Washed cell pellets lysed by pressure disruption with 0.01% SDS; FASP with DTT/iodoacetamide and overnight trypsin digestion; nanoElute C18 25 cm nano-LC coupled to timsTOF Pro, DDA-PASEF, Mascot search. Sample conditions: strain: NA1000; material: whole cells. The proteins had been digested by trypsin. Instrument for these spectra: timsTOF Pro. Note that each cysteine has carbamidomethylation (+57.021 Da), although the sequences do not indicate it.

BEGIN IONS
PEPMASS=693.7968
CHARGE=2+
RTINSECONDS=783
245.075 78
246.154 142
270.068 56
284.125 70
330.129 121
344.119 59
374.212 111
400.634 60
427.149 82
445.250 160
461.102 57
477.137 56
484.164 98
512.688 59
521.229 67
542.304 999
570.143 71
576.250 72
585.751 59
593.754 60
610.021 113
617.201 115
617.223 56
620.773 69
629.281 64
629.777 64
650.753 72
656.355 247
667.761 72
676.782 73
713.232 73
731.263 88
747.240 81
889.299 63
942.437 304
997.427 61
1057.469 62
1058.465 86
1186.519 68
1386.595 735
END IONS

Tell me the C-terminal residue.
Arginine, written R.

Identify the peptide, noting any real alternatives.
EAEDGDNNPAQAR, probability 0.99

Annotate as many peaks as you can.
mz,ion
542.304,y5
942.437,y9
656.355,y6
445.250,y4
246.154,y2
330.129,b3
617.201,b6
374.212,y3
484.164,b5-18
427.149,b4-18
245.075,internal ED
713.232,b7-18
620.773,y12-17^2+
1186.519,y11
629.281,y12^2+
629.777,y12^2+ isotope
1057.469,y10
593.754,y11^2+
344.119,internal DNN

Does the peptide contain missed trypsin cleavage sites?
Missed cleavages: none.